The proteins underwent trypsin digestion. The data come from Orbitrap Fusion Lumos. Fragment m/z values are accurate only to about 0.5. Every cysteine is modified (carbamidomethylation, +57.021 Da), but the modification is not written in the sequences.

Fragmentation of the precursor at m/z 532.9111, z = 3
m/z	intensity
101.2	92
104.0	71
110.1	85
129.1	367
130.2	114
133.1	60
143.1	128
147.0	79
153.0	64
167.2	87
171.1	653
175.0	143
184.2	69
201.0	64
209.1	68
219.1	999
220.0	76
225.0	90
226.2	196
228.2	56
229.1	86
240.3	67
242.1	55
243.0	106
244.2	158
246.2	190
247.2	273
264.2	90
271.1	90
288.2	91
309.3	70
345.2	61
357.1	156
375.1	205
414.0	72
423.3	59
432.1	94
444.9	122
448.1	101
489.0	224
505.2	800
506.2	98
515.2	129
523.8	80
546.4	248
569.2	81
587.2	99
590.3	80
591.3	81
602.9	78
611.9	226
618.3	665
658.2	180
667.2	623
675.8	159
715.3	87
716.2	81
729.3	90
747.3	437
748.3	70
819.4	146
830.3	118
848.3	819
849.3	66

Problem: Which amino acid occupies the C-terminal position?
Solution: It is arginine (R).

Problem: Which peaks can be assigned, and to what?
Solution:
104.0 immonium M
175.0 y1
219.1 a2
247.2 b2
288.2 y2
357.1 b3-H2O
375.1 b3 or b6++
448.1 y3
489.0 y8++
505.2 y4
546.4 y9++
602.9 y10-H2O++
611.9 y10++
618.3 y5
675.8 y11++
729.3 y6-H2O
747.3 y6
748.3 y6 iso1
830.3 y7-H2O
848.3 y7
849.3 y7 iso1

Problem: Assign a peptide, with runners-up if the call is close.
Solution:
- DMQMDKTELGCLR (confidence 99%)

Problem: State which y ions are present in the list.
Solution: y1, y2, y3, y4, y5, y6, y7, y8, y9, y10 and y11.

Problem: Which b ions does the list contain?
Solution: b2.